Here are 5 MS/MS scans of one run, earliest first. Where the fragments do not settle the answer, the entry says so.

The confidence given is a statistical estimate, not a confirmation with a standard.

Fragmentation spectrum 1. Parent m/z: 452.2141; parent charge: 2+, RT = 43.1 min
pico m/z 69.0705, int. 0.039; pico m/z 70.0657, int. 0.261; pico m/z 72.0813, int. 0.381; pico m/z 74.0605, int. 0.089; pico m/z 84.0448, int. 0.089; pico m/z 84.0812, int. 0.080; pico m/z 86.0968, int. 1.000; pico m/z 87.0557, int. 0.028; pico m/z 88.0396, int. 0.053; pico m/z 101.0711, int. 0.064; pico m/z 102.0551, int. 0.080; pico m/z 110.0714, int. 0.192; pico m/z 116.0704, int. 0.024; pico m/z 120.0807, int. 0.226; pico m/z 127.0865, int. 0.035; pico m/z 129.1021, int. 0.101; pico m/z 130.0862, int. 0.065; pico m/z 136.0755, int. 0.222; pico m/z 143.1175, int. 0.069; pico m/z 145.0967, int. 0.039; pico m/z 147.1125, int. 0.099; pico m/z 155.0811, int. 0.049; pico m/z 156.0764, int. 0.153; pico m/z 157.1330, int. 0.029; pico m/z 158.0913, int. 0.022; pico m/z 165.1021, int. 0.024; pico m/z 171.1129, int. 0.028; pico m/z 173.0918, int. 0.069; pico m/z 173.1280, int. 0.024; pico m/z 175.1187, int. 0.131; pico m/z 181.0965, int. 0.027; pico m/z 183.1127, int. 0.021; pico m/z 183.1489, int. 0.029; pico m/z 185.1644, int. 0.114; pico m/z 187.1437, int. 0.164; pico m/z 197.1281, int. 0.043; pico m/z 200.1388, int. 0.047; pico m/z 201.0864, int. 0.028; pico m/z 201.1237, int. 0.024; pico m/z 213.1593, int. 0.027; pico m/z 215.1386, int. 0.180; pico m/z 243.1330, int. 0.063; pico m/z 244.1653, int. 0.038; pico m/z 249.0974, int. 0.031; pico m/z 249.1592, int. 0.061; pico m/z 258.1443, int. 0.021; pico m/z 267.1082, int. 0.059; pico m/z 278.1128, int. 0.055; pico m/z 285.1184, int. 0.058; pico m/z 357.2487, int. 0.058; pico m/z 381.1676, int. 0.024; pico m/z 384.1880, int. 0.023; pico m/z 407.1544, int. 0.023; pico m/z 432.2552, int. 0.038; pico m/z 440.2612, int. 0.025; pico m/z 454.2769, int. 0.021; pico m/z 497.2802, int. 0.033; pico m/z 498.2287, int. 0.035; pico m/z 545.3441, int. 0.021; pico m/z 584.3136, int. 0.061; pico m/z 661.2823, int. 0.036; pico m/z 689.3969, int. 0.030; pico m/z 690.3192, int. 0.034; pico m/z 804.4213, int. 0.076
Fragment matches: 156.08 y1 +H, 285.12 y2 +E, 384.19 y3 +V, 498.23 y4 +N, 243.13 b2 +IE, 267.11 y2-H2O, 215.14 a2, 278.11 internal YN, 407.15 internal EYN, 72.08 imm. V, 84.04 imm. E-H2O, 86.10 imm. L/I, 87.06 imm. N, 102.06 imm. E, 110.07 imm. H, 136.08 imm. Y
Ranking: {"IEYNVEH": "more likely than not"}

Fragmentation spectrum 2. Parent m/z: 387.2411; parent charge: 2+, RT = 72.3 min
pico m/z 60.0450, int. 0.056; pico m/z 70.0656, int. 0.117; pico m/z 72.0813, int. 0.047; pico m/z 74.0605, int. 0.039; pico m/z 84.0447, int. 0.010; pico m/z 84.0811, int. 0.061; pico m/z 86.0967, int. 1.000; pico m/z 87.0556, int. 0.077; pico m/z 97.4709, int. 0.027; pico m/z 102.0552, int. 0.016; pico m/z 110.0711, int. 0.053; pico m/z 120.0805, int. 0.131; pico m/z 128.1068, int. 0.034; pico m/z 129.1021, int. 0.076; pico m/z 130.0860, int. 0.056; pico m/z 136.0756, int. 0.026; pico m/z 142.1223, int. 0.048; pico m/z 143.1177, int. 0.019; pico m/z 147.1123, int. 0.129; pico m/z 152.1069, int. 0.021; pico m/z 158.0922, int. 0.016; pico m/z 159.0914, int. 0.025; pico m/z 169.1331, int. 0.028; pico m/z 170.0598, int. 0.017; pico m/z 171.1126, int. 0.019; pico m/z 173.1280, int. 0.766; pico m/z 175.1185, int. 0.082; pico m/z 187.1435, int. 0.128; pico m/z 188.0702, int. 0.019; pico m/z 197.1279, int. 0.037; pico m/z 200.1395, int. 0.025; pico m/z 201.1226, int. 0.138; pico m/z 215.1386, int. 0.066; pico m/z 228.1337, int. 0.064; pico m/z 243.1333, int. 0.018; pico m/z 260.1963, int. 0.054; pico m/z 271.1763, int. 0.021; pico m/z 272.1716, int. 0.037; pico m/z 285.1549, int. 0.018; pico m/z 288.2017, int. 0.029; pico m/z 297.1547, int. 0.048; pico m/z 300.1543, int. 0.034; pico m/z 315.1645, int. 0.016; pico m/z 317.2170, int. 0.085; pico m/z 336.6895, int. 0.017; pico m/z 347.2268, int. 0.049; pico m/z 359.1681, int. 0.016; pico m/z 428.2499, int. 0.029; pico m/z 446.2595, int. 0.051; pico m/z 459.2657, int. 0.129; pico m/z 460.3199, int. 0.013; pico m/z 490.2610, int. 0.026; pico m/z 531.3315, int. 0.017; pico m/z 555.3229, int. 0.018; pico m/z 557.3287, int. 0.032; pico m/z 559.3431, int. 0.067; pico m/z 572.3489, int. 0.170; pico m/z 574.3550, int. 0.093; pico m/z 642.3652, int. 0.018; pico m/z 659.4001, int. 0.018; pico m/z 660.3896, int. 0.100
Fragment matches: 147.11 y1 +K, 317.22 y3 +VA, 446.26 y4 +E, 559.34 y5 +L, 660.39 y6 +T, 215.14 b2 +IT, 129.10 y1-H2O, 130.09 y1-NH3, 200.14 y2-H2O, 201.12 y2-NH3, 428.25 y4-H2O, 197.13 b2-H2O, 187.14 a2, 143.12 internal VA-CO, 171.11 internal VA, 243.13 internal LE, 300.15 internal EVA, 72.08 imm. V, 74.06 imm. T, 84.04 imm. E-H2O, 84.08 imm. K-NH3, 86.10 imm. L/I, 102.06 imm. E
Ranking: {"ITLEVAK": "more likely than not", "LTIQ[Deamidated]GLK": "less likely"}

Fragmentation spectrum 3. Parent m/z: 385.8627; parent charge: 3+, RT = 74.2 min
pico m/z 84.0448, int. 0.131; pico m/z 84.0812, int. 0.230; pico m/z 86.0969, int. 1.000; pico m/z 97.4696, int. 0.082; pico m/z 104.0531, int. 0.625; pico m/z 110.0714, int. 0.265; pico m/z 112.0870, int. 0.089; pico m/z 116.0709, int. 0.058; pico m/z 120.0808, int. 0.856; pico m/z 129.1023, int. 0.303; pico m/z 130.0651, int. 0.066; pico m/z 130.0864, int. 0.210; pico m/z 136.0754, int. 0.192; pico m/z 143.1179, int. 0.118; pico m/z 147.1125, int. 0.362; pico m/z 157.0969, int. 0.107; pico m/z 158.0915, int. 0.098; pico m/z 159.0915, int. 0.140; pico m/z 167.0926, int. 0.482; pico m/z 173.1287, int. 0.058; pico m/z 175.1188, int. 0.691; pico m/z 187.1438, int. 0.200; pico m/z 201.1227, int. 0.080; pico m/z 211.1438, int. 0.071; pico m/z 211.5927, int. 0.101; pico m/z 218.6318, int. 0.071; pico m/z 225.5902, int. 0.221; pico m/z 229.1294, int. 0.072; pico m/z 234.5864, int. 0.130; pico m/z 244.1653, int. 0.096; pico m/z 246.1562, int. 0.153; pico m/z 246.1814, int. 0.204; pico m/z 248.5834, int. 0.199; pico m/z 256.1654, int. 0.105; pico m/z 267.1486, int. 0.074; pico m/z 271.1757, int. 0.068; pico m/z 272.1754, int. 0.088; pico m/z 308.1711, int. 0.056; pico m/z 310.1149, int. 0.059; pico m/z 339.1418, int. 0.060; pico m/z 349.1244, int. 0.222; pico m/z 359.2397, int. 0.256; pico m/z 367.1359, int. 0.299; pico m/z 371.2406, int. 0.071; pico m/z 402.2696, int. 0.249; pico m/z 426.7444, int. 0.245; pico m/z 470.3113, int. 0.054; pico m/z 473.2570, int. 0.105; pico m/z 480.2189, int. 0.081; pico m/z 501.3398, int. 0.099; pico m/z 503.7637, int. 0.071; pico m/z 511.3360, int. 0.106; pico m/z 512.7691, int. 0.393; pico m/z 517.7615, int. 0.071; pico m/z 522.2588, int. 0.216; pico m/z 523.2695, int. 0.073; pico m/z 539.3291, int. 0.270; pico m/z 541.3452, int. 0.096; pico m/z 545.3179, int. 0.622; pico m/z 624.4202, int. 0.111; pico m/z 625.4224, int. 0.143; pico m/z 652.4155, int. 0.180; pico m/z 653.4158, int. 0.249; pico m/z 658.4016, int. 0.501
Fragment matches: 175.12 y1 +R, 246.16 y2 +A, 359.24 y3 +I, 545.32 y4 +W, 658.40 y5 +L, 426.74 y6++ +H[Carbamidomethyl], 512.77 y8++ +GD, 158.09 y1-NH3, 229.13 y2-NH3, 503.76 y8-H2O++, 367.14 internal GDH[Carbamidomethyl], 480.22 internal GDH[Carbamidomethyl]L, 86.10 imm. L/I, 104.05 imm. M, 110.07 imm. H, 112.09 imm. R-NH3, 159.09 imm. W
Ranking: {"MGDH[Carbamidomethyl]LWIAR": "more likely than not"}

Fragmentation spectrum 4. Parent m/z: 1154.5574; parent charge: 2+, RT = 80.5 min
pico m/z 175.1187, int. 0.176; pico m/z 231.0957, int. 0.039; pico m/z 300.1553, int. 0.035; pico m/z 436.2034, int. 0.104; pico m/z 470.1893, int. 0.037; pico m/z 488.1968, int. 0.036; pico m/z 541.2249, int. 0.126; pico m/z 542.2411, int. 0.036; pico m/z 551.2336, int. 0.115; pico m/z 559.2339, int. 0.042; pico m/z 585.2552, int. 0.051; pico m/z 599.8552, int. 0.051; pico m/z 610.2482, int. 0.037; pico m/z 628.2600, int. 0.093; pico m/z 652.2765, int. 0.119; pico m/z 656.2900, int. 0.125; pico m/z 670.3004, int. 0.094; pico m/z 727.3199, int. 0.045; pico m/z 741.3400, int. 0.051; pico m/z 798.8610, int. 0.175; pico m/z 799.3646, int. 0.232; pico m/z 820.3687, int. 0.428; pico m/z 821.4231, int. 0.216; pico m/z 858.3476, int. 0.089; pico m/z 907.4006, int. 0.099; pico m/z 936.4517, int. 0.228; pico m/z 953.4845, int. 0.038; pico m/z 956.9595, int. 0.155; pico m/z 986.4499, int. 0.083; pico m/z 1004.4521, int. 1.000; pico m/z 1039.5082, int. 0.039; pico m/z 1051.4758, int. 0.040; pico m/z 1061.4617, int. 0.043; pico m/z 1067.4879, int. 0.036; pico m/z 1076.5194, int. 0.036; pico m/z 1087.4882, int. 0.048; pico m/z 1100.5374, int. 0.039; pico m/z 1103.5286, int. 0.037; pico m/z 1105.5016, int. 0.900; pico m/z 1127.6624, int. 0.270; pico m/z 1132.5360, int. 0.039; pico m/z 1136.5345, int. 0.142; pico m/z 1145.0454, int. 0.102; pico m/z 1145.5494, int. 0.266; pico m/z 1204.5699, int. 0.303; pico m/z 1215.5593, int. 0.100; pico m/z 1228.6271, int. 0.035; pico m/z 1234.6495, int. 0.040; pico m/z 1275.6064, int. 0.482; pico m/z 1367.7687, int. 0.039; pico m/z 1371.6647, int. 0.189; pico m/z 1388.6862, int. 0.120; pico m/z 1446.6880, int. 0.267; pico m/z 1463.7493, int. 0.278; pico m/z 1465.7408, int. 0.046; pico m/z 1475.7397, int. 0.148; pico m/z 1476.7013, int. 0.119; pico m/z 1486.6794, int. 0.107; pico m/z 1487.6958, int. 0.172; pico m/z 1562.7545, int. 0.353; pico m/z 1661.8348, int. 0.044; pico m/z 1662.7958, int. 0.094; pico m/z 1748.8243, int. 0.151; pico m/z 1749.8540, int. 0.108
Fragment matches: 436.20 y4, 551.23 y5 +D, 652.28 y6 +T, 820.37 y8 +PA, 907.40 y9 +S, 1004.45 y10 +P, 1105.50 y11 +T, 1204.57 y12 +V, 1275.61 y13 +A, 1388.69 y14 +L, 1475.74 y15 +S, 1562.75 y16 +S, 1661.83 y17 +V, 1748.82 y18 +S, 231.10 b2 +TE, 488.20 b5 +EGA, 559.23 b6 +A, 1103.53 b12, 1487.70 b16, 986.45 y10-H2O, 1087.49 y11-H2O, 1371.66 y14-NH3, 470.19 b5-H2O, 541.22 b6-H2O, 628.26 b7-H2O, 727.32 b8-H2O, 1145.05 precursor-H2O++, 1145.55 precursor-NH3++
Ranking: {"TEEGAASVSSLAVTPSPATDSSDK isolated at M+1": "highly likely"}

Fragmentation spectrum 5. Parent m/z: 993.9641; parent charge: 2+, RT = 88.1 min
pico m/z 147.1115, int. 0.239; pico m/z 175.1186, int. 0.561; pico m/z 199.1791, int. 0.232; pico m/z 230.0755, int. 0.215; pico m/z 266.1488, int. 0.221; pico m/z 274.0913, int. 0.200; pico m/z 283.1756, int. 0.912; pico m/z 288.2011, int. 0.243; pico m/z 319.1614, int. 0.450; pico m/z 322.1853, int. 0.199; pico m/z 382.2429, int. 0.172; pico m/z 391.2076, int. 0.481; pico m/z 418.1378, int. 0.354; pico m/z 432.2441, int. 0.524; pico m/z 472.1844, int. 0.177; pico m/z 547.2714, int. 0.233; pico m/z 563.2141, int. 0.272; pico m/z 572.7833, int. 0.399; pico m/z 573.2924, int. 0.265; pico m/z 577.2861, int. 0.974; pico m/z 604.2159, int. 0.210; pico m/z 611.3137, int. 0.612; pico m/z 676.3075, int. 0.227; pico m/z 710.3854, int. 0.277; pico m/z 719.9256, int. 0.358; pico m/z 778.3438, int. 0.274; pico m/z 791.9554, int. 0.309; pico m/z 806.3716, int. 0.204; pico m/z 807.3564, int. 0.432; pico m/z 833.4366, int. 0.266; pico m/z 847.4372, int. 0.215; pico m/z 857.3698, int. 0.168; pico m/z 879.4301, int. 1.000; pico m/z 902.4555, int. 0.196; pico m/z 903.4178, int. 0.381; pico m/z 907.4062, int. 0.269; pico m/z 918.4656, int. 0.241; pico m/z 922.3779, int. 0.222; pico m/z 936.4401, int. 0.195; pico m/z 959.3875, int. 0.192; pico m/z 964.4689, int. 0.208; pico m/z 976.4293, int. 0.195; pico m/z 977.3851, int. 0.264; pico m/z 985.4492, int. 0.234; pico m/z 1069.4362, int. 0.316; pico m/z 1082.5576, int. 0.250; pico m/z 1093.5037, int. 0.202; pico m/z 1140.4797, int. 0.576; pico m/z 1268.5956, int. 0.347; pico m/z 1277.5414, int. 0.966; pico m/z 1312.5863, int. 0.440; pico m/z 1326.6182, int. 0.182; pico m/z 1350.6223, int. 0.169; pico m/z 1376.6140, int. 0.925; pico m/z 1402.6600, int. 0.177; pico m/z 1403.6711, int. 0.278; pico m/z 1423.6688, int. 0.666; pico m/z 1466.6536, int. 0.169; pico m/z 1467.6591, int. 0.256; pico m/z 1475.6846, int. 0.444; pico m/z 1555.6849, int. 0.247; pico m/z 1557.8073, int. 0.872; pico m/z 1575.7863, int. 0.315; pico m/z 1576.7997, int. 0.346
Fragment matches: 147.11 y1 +K, 319.16 y3 +GD, 432.24 y4 +L, 547.27 y5 +D, 676.31 y6 +E, 807.36 y7 +M, 922.38 y8 +D, 1069.44 y9 +F, 1140.48 y10 +A, 1277.54 y11 +H, 1376.61 y12 +V, 1475.68 y13 +V, 879.43 y15++ +PK[Carbamidomethyl], 936.44 y16++ +N, 230.08 b2 +DN, 611.31 b5 +PK[Carbamidomethyl]V, 710.39 b6 +V, 847.44 b7 +H, 918.47 b8 +A, 1555.68 b13, 778.34 b13++, 985.45 precursor-NH3++, 283.18 internal PK[Carbamidomethyl], 382.24 internal PK[Carbamidomethyl]V
Ranking: {"DNPK[Carbamidomethyl]VVHAFDMEDLGDK": "more likely than not"}

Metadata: The sample under study is from Mus musculus. Experimental condition: genotype: wild type. The proteins were cleaved with trypsin. Fragmentation by HCD; spectra measured on Q Exactive Plus.